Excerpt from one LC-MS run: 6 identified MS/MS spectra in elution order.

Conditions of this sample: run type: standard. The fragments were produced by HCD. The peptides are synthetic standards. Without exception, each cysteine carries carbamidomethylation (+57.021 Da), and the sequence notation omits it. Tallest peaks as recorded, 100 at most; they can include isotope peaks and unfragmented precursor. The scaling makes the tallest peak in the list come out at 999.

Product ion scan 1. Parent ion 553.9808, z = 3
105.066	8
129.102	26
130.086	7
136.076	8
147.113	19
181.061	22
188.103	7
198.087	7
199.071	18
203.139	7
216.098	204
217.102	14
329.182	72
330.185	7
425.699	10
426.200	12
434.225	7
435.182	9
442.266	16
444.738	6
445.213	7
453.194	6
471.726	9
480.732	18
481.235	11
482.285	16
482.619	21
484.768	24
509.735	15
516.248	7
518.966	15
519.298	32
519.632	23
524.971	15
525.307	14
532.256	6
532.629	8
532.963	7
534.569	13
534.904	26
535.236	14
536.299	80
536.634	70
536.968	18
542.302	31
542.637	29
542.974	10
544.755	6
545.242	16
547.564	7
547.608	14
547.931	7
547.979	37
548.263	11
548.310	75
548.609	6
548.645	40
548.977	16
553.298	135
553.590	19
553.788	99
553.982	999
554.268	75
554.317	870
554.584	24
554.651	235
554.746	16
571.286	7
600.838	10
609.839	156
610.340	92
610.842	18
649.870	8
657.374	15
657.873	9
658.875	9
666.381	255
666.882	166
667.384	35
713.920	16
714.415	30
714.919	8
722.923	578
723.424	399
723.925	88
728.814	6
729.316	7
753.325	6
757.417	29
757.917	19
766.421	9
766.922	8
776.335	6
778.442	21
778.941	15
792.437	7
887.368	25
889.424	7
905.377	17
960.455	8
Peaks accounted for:
y(1) +K 147.113
y(4) +TGE 434.225
y(5) +H 571.286
y(8)^2+ +QRI 484.768
y(10)^2+ +IH 609.839
y(11)^2+ +I 666.381
y(12)^2+ +L 722.923
y(12)^3+ 482.285
y(13)^3+ +Q 524.971
b(2) +SQ 216.098
b(3) +L 329.182
b(4) +I 442.266
b(13)^2+ 757.417
y(1)-18 129.102
y(1)-17 130.086
y(10)-18^2+ 600.838
y(11)-18^2+ 657.374
y(12)-18^2+ 713.920
y(12)-17^2+ 714.415
y(13)-17^2+ 778.442
b(2)-18 198.087
b(2)-17 199.071
a(2) 188.103
prec-18^3+ 547.979
prec-17^3+ 548.310
prec^3+ 553.982
b(2) iso1 217.102
b(3) iso1 330.185
y(12)^3+ iso1 482.619
y(13)^3+ iso1 525.307
prec-17^3+ iso1 548.645
prec-17^3+ iso2 548.977
prec^3+ iso1 554.317
prec^3+ iso2 554.651
y(10)^2+ iso1 610.340
y(10)^2+ iso2 610.842
y(11)-18^2+ iso1 657.873
y(11)^2+ iso1 666.882
y(11)^2+ iso2 667.384
y(12)-17^2+ iso1 714.919
y(12)^2+ iso1 723.424
y(12)^2+ iso2 723.925
b(13)^2+ iso1 757.917
y(13)-17^2+ iso1 778.941
Peptide candidates: {"SQLIIHQRIHTGEK": 0.99}
Chemical formula: C72H122N24O21
Theoretical neutral mass: 1658.9216 Da

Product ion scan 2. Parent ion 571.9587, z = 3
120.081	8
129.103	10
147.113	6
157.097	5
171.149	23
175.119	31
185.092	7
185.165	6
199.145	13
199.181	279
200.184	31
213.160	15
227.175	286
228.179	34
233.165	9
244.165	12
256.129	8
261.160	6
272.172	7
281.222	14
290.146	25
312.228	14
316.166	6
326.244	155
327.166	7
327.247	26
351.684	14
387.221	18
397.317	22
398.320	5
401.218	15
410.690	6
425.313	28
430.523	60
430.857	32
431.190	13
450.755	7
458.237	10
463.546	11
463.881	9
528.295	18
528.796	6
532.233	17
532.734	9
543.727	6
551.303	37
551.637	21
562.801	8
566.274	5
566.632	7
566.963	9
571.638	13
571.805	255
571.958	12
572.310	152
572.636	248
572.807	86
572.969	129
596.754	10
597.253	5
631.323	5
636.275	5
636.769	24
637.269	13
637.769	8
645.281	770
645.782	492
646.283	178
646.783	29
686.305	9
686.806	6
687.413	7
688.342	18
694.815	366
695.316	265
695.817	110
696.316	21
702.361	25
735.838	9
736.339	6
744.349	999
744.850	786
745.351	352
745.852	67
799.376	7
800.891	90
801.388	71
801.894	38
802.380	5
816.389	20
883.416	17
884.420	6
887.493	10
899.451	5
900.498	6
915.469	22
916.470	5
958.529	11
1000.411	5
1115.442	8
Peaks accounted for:
y(1) +R 175.119
y(2) +D 290.146
y(6)^2+ 410.690
y(8)^2+ +NE 532.233
y(9)^2+ +E 596.754
y(10)^2+ +P 645.281
y(11)^2+ +V 694.815
y(11)^3+ 463.546
y(12)^2+ +V 744.349
y(13)^2+ +L 800.891
b(2) +LL 227.175
b(3) +V 326.244
b(4) +V 425.313
y(10)-18^2+ 636.275
y(10)-17^2+ 636.769
y(11)-17^2+ 686.305
y(12)-17^2+ 735.838
a(2) 199.181
a(4) 397.317
prec^3+ 571.958
internal VV-28 171.149
internal LV-28 185.165
internal VV 199.145
internal LV 213.160
internal LVV 312.228
a(2) iso1 200.184
b(2) iso1 228.179
b(3) iso1 327.247
a(4) iso1 398.320
y(11)^3+ iso1 463.881
y(8)^2+ iso1 532.734
y(9)^2+ iso1 597.253
y(10)-17^2+ iso1 637.269
y(10)-17^2+ iso2 637.769
y(10)^2+ iso1 645.782
y(10)^2+ iso2 646.283
y(10)^2+ iso3 646.783
y(11)-17^2+ iso1 686.806
y(11)^2+ iso1 695.316
y(11)^2+ iso2 695.817
y(11)^2+ iso3 696.316
y(12)-17^2+ iso1 736.339
y(12)^2+ iso1 744.850
y(12)^2+ iso2 745.351
y(12)^2+ iso3 745.852
y(13)^2+ iso1 801.388
y(13)^2+ iso2 801.894
Peptide candidates: {"LLVVPENENRMEDR": 0.99}
Chemical formula: C71H120N22O25S
Theoretical neutral mass: 1712.8516 Da

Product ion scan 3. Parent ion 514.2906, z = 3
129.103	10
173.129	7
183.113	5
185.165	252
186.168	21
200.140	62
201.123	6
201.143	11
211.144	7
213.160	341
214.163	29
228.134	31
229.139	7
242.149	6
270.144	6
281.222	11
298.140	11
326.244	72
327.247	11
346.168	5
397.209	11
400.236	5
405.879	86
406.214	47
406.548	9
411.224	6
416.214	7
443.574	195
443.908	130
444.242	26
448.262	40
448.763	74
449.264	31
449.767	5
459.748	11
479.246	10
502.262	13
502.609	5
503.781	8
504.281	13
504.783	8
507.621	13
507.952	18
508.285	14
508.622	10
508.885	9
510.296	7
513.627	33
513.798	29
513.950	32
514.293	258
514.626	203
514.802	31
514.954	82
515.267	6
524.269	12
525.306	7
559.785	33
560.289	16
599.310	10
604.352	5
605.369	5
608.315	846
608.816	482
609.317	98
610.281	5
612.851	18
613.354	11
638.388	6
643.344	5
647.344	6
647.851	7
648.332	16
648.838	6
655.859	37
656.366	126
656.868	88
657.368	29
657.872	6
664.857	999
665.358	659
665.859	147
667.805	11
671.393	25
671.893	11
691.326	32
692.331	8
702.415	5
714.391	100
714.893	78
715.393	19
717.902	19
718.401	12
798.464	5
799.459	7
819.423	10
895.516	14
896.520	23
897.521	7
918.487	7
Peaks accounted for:
y(5) 479.246
y(7) +PD 691.326
y(7)^2+ 346.168
y(8) +K 819.423
y(9) +V 918.487
y(9)^2+ 459.748
y(10)^2+ +E 524.269
y(11)^2+ +A 559.785
y(12)^2+ +P 608.315
y(12)^3+ 405.879
y(13)^2+ +L 664.857
y(13)^3+ 443.574
y(14)^2+ +V 714.391
b(2) +LV 213.160
b(3) +L 326.244
y(1)-18 129.103
y(2)-18 200.140
y(2)-17 201.123
y(12)-18^2+ 599.310
b(6)-18 605.369
a(2) 185.165
prec^3+ 514.293
internal LP 211.144
internal PAE 298.140
internal PAEV 397.209
internal LPAE 411.224
internal PAEVK 525.306
a(2) iso1 186.168
y(2)-18 iso1 201.143
b(2) iso1 214.163
b(3) iso1 327.247
y(12)^3+ iso1 406.214
y(12)^3+ iso2 406.548
y(13)^3+ iso1 443.908
y(13)^3+ iso2 444.242
prec^3+ iso1 514.626
y(11)^2+ iso1 560.289
y(12)^2+ iso1 608.816
y(12)^2+ iso2 609.317
y(13)^2+ iso1 665.358
y(13)^2+ iso2 665.859
y(7) iso1 692.331
y(14)^2+ iso1 714.893
y(14)^2+ iso2 715.393
Peptide candidates: {"LVLPAEVKPDSSSAK": 0.99}
Chemical formula: C68H117N17O23
Theoretical neutral mass: 1539.8508 Da

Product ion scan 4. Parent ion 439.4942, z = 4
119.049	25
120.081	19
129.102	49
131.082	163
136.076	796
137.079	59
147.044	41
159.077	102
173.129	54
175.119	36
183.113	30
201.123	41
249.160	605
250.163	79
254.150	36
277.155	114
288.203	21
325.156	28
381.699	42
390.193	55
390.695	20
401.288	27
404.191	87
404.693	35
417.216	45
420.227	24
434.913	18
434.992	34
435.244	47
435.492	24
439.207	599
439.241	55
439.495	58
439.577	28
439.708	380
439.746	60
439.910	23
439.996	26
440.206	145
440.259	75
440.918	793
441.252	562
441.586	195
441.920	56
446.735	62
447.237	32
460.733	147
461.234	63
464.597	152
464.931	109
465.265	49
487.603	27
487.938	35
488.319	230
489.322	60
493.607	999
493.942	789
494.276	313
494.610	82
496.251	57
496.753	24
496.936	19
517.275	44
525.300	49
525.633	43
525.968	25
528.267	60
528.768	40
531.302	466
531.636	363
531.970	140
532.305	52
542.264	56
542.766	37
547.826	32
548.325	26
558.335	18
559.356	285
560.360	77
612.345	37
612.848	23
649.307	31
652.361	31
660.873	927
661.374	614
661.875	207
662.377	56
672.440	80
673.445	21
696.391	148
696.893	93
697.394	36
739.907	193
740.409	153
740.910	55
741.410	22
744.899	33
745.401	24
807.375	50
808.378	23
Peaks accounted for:
y(1) +R 175.119
y(2) +I 288.203
y(3) +L 401.288
y(4) +S 488.319
y(5) +A 559.356
y(6) +L 672.440
y(9)^2+ +REH 547.826
y(10)^2+ +E 612.345
y(11)^2+ +P 660.873
y(12)^2+ +A 696.391
y(12)^3+ 464.597
y(13)^2+ +S 739.907
y(13)^3+ 493.607
y(14)^3+ +L 531.302
b(2) +YL 277.155
b(9)^2+ 542.264
y(11)-17^2+ 652.361
b(4)-18 417.216
a(2) 249.160
prec-18^4+ 434.992
prec^4+ 439.495
internal SA-28 131.082
internal SA 159.077
internal LS-28 173.129
internal LS-18 183.113
internal LS 201.123
internal PEREH 649.307
imm Y 136.076
imm Y iso1 137.079
a(2) iso1 250.163
prec-18^4+ iso1 435.244
prec-18^4+ iso2 435.492
prec^4+ iso1 439.746
prec^4+ iso2 439.996
y(12)^3+ iso1 464.931
y(12)^3+ iso2 465.265
y(4) iso1 489.322
y(13)^3+ iso1 493.942
y(13)^3+ iso2 494.276
y(13)^3+ iso3 494.610
y(14)^3+ iso1 531.636
y(14)^3+ iso2 531.970
y(14)^3+ iso3 532.305
b(9)^2+ iso1 542.766
y(9)^2+ iso1 548.325
y(5) iso1 560.360
y(10)^2+ iso1 612.848
y(11)^2+ iso1 661.374
y(11)^2+ iso2 661.875
y(11)^2+ iso3 662.377
y(6) iso1 673.445
y(12)^2+ iso1 696.893
y(12)^2+ iso2 697.394
y(13)^2+ iso1 740.409
y(13)^2+ iso2 740.910
y(13)^2+ iso3 741.410
Peptide candidates: {"YLSAPEREHLASLIR": 0.99}
Chemical formula: C78H127N23O23
Theoretical neutral mass: 1753.9475 Da

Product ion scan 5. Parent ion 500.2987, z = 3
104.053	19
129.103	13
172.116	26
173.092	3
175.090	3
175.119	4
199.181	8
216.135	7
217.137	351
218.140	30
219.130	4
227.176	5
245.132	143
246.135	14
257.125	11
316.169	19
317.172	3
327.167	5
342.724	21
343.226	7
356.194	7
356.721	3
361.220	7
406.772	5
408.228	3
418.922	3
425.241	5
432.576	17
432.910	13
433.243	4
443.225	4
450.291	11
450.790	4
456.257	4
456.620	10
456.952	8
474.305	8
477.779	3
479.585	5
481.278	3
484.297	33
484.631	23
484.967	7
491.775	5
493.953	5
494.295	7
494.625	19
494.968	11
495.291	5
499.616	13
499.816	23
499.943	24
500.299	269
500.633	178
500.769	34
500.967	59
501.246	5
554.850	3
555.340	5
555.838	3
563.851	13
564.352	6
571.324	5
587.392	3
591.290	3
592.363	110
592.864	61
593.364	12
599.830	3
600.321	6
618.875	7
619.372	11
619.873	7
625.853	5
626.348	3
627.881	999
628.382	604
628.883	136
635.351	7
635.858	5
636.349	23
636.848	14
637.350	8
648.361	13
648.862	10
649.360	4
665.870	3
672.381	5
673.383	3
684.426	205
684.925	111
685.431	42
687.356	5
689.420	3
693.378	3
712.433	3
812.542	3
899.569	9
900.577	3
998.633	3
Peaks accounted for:
y(1) +R 175.119
y(3) +SV 361.220
y(4) +L 474.305
y(5) +L 587.392
y(6)^2+ +P 342.724
y(7) +K 812.542
y(7)^2+ 406.772
y(8) +S 899.569
y(8)^2+ 450.291
y(9) +V 998.633
y(10)^2+ +Q 563.851
y(11)^2+ +G 592.363
y(12)^2+ +A 627.881
y(12)^3+ 418.922
y(13)^2+ +I 684.426
y(13)^3+ 456.620
b(2) +MI 245.132
b(3) +A 316.169
b(6) +GQV 600.321
b(7) +S 687.356
b(8)^2+ +K 408.228
y(10)-18^2+ 554.850
y(10)-17^2+ 555.340
y(12)-18^2+ 618.875
y(12)-17^2+ 619.372
a(2) 217.137
prec-18^3+ 494.295
prec-17^3+ 494.625
prec^3+ 500.299
internal LL-28 199.181
internal SK 216.135
internal LL 227.176
internal AGQ 257.125
internal AGQV 356.194
imm M 104.053
a(2) iso1 218.140
b(2) iso1 246.135
b(3) iso1 317.172
y(6)^2+ iso1 343.226
y(8)^2+ iso1 450.790
y(13)^3+ iso1 456.952
prec^3+ iso1 500.633
prec^3+ iso2 500.967
y(10)-17^2+ iso1 555.838
y(10)^2+ iso1 564.352
y(11)^2+ iso1 592.864
y(11)^2+ iso2 593.364
y(12)-17^2+ iso1 619.873
y(12)^2+ iso1 628.382
y(12)^2+ iso2 628.883
y(13)^2+ iso1 684.925
y(13)^2+ iso2 685.431
y(8) iso1 900.577
Peptide candidates: {"MIAGQVSKPLLSVR": 0.90}
Chemical formula: C66H119N19O18S
Theoretical neutral mass: 1497.8701 Da

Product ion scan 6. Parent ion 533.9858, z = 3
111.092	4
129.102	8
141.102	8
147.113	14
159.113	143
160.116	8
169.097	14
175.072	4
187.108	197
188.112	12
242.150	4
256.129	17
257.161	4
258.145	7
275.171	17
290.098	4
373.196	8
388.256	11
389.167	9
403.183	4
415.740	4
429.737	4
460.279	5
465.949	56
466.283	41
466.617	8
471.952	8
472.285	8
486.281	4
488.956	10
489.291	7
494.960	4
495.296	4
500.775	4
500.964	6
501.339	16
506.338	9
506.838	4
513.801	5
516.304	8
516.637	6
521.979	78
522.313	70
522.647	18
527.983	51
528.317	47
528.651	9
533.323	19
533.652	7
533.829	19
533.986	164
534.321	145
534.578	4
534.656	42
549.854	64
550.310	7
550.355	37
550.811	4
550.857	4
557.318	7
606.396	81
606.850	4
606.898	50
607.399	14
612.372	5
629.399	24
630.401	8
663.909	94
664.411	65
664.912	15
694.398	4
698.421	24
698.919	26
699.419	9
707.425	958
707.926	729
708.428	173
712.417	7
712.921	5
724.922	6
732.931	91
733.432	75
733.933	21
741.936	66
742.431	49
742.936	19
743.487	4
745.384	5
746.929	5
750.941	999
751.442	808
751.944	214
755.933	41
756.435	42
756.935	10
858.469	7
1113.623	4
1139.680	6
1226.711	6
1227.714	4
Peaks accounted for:
y(1) +K 147.113
y(2) +Q 275.171
y(3) +L 388.256
y(4) +L 501.339
y(5) +Q 629.399
y(8)^2+ +RIL 506.338
y(9)^2+ +S 549.854
y(10)^2+ +L 606.396
y(11)^2+ +D 663.909
y(12)^2+ +S 707.425
y(12)^3+ 471.952
y(13)^2+ +S 750.941
y(13)^3+ 500.964
b(2) +VS 187.108
b(4) +SD 389.167
b(7) +LSR 745.384
b(7)^2+ 373.196
b(8) +I 858.469
b(8)^2+ 429.737
b(9)^2+ +L 486.281
b(10)^2+ +Q 550.310
b(11)^2+ +L 606.850
y(1)-18 129.102
y(2)-18 257.161
y(2)-17 258.145
y(5)-17 612.372
y(12)-18^2+ 698.421
y(12)-17^2+ 698.919
y(13)-18^2+ 741.936
b(2)-18 169.097
b(3)-18 256.129
a(2) 159.113
prec-18^3+ 527.983
prec^3+ 533.986
internal SS 175.072
internal LQ 242.150
internal SSD 290.098
internal SSDL 403.183
a(2) iso1 160.116
b(2) iso1 188.112
y(12)^3+ iso1 472.285
y(8)^2+ iso1 506.838
prec-18^3+ iso1 528.317
prec-18^3+ iso2 528.651
prec^3+ iso1 534.321
prec^3+ iso2 534.656
y(9)^2+ iso1 550.355
b(10)^2+ iso1 550.811
y(9)^2+ iso2 550.857
y(10)^2+ iso1 606.898
y(10)^2+ iso2 607.399
y(5) iso1 630.401
y(11)^2+ iso1 664.411
y(11)^2+ iso2 664.912
y(12)-17^2+ iso1 699.419
y(12)^2+ iso1 707.926
y(12)^2+ iso2 708.428
y(13)^2+ iso1 751.442
y(13)^2+ iso2 751.944
Peptide candidates: {"VSSDLSRILQLLQK": 0.99}
Chemical formula: C70H126N20O22
Theoretical neutral mass: 1598.9356 Da